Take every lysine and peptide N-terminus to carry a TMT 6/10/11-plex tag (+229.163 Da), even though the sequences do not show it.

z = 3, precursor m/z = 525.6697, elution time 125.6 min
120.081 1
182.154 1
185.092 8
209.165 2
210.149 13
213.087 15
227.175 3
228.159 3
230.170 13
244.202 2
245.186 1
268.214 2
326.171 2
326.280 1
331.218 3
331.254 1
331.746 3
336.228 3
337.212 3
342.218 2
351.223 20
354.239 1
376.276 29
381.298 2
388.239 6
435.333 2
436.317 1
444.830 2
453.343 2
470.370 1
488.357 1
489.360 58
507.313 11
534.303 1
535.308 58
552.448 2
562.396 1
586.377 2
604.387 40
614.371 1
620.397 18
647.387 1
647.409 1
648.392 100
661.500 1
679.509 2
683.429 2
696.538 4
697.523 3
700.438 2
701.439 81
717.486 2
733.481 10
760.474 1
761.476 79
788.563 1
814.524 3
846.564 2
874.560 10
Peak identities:
y(1)+ 376.276
y(2)+ 489.360
y(2)++ 245.186
y(3)+ 604.387
y(4)+ 701.439
y(4)++ 351.223
y(5)+ 814.524
b(1)+ 331.218
b(2)+ 388.239
b(3)+ 535.308
b(4)+ 648.392
b(5)+ 761.476
b(6)+ 874.560
y(3)-H2O+ 586.377
y(4)-H2O+ 683.429
y(4)-H2O++ 342.218
a(3)+ 507.313
a(4)+ 620.397
a(5)+ 733.481
a(6)+ 846.564
internal PD-CO 185.092
internal PD 213.087
internal IL 227.175
internal LPD 326.171
immonium F 120.081
whole tag 230.170
Candidates:
- TGFILLPDLK, probability 99%
Mods: only the fixed ones; Elemental formula: C70[13C]8H129N13[15N]2O18; Calculated monoisotopic mass: 1573.9849 Da; Precursor error: +1.5 ppm; Explained intensity: 89%; Protein's organism: Drosophila melanogaster; Measured neutral mass: 1573.987 Da; Order taken from the database: none

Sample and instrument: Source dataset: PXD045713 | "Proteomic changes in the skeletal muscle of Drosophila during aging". The sample comes from Drosophila melanogaster. Sample conditions: run type: fraction series; strain: w1118; material: thorax (skeletal muscle), male; mixed conditions: age 1 week and 8 weeks; fraction: 15. For digestion, trypsin was used. For these measurements the instrument was Orbitrap Fusion and fragmentation was done by HCD.